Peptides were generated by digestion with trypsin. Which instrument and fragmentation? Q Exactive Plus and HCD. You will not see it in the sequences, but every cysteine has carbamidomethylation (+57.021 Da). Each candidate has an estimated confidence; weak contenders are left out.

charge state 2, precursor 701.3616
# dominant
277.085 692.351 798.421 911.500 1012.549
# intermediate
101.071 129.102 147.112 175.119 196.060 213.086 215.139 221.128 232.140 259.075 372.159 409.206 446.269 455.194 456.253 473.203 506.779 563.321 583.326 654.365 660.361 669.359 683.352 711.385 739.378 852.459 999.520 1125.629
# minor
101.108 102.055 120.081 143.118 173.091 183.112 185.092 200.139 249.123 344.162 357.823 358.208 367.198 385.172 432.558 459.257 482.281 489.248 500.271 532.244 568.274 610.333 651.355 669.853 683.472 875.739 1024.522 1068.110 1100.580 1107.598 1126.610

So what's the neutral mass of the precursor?
1400.709 Da; that is (m/z − 1.00728) times 2.

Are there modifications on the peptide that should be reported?
Yes, it bears oxidation on M2.

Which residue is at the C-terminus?
The residue is arginine (R).

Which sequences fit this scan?
EM[Oxidation]ITLSGAHTIGR
Est. probability: 99%
Also possible: none

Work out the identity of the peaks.
a1 102.055 | y1 175.119 | b2-CH4SO 213.086 | IT internal 215.139 | y2 232.140 | b2-H2O 259.075 | b2 277.085 | b3-H2O 372.159 | y4 446.269 | y9++ 456.253 | b4-H2O 473.203 | y10++ 506.779 | y11++ 563.321 | y5 583.326 | y6 654.365 | p-CH4SO++ 669.359 | p-H2O++ 692.351 | y7 711.385 | y8 798.421 | y9 911.500 | y10 1012.549 | y11 1125.629

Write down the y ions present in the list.
y1, y2, y4, y5, y6, y7, y8, y9, y10 and y11.